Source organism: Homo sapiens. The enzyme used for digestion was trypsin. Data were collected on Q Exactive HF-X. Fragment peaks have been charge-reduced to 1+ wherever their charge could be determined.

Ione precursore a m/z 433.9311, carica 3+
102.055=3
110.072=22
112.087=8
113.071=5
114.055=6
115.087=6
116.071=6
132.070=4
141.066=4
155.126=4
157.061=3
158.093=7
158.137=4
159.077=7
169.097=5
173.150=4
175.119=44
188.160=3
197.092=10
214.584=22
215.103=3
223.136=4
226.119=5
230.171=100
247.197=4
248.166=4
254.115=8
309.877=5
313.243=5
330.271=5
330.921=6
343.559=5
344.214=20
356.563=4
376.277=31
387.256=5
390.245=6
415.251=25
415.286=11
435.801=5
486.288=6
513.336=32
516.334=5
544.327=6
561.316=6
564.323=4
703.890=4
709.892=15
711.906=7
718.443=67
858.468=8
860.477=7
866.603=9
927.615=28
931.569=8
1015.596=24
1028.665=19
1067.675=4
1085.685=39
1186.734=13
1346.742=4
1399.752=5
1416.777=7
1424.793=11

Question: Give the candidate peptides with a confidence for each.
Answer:
1. [+42.0106]-ATGTGK[+229.1629]HK[+229.1629] [99%]

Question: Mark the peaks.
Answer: 230.171 -> tag ion, 1085.685 -> y6, 513.336 -> y2, 376.277 -> y1, 927.615 -> y4, 110.072 -> imm(H), 1028.665 -> y5, 1186.734 -> y7, 197.092 -> b2-H2O, 254.115 -> b3-H2O, 114.055 -> b1, 435.801 -> y3 2+, 343.559 -> y5 3+, 516.334 -> TGK[+229.1629] internal, 1067.675 -> y6-H2O, 215.103 -> b2